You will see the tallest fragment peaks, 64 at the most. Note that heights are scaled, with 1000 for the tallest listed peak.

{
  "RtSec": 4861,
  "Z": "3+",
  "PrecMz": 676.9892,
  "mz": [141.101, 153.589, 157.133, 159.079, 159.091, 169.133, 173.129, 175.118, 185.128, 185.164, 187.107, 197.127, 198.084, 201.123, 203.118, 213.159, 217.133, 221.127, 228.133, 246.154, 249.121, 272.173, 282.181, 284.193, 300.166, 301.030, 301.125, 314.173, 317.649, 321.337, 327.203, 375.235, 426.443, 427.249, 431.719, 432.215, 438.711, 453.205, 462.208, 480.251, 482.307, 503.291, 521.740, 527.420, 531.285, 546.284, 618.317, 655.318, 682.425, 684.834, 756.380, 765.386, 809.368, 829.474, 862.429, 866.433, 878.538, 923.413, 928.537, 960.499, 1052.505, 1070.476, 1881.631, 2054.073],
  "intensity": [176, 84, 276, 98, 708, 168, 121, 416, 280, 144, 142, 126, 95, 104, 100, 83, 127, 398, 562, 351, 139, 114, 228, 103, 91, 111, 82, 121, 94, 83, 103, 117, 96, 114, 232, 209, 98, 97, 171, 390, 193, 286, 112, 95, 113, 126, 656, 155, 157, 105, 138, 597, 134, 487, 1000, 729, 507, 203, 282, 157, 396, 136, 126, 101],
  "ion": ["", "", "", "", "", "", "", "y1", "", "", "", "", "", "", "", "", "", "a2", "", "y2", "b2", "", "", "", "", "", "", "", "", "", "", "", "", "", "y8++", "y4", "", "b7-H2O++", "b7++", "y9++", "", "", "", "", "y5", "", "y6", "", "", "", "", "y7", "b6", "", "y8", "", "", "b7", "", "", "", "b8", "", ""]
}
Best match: TFM[Oxidation]LHYNFPPFSVGEAR
How sure: 98%
Not ruled out: none
Mass error: -5.2 ppm | Explained intensity: 37% | Cleavages seen: 11 of 16 | Taxon: Nitrospira moscoviensis | Order not fixed by the main ion series: T1-F2, M3-Y6, G14-E15

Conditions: Species of origin: Nitrospira moscoviensis. The sample: run type: fraction series; strain: M-1; genome: NZ_CP011801.1; material: cells; medium: NOB mineral salts medium with nitrite; setting: membrane bioreactor, steady state; extract: soluble protein fraction, high pH reversed-phase fractionated; fraction: high pH fraction 8. Digestion protease: trypsin. Spectrometer: Q Exactive.